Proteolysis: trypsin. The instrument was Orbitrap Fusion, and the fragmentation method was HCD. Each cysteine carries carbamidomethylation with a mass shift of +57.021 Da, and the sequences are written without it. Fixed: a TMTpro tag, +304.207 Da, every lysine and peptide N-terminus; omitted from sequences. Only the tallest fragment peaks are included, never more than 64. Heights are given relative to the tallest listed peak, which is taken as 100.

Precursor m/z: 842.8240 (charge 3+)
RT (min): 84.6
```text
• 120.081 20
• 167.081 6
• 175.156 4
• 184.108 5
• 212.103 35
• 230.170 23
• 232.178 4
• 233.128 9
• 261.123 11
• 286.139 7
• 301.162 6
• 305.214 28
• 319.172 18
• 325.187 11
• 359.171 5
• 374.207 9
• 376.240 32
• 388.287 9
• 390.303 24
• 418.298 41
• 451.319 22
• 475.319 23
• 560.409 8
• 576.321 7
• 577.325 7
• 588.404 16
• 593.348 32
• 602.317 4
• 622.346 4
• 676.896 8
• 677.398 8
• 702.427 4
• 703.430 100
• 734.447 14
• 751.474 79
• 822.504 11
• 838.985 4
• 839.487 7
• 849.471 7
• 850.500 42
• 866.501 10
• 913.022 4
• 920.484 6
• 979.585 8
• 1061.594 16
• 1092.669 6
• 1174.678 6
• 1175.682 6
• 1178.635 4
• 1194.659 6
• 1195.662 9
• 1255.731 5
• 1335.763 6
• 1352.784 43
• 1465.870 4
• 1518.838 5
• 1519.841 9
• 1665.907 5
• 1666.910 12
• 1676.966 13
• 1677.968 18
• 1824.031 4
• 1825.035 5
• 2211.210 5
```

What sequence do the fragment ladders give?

Neutral precursor mass: 2525.450 Da, from m/z 842.8240 at charge 3+.

y series | from C-terminus | start H2O + H+ (19.018):
y1 451.319: +432.301 = K(+304.21)
y(n) 751.474: +300.155 = a gap, not read here
y(n) 866.501: +115.027 = D
y(n) 979.585: +113.084 = L/I
y(n) 1092.669: +113.084 = L/I
y(n) 1255.731: +163.062 = Y
y(n) 1352.784: +97.053 = P
y(n) 1465.870: +113.086 = L/I
y(n) 1676.966: +211.096 = maybe N + P; order not shown
y(n) 1824.031: +147.065 = F
How far from the last y ion to MH+? 702.43 = a gap, not read here

Start at 1.007 (a proton) and follow the b series from the N-terminus:
b1 418.298: +417.291 = L/I with the terminal +304.21
b2 475.319: +57.021 = G
b3 588.404: +113.085 = L/I
b4 703.430: +115.026 = D
b5 850.500: +147.070 = F
b7 1061.594: +211.094 = maybe N + P; order not shown
b8 1174.678: +113.084 = L/I

What the steps support is LGLDF<211.094>LPYLLD<300.155>K; they leave the rest open. I and L are not distinguished.

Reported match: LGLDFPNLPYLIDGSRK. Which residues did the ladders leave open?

Gap 211.094 -> PN (211.096)
Gap 300.155 -> GSR (300.155)
Its calculated mass is 2525.450 Da, and the precursor gives 2525.450.

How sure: confident, 99%
Annotation: Imm-F = 120.081, PN-CO internal = 184.108, PN internal = 212.103, PY-CO internal = 233.128, PY internal = 261.123, GLD internal = 286.139, GSR internal = 301.162, tag ion = 305.214, PNL internal = 325.187, FPN internal = 359.171, LPY internal = 374.207, y4++ = 376.240, a1 = 390.303, b1 = 418.298, y1 = 451.319, b2 = 475.319, a3 = 560.409, b3 = 588.404, PYLID internal = 602.317, y9++ = 676.896, y9++ 13C = 677.398, b4 = 703.430, y4-NH3 = 734.447, y4 = 751.474, a5 = 822.504, y12++ = 838.985, y12++ 13C = 839.487, y5-NH3 = 849.471, b5 = 850.500, y5 = 866.501, y6 = 979.585, b7 = 1061.594, y7 = 1092.669, b8 = 1174.678, b8 13C = 1175.682, y8 = 1255.731, y9-NH3 = 1335.763, y9 = 1352.784, y10 = 1465.870, y12 = 1676.966, y12 13C = 1677.968, y13 = 1824.031, y13 13C = 1825.035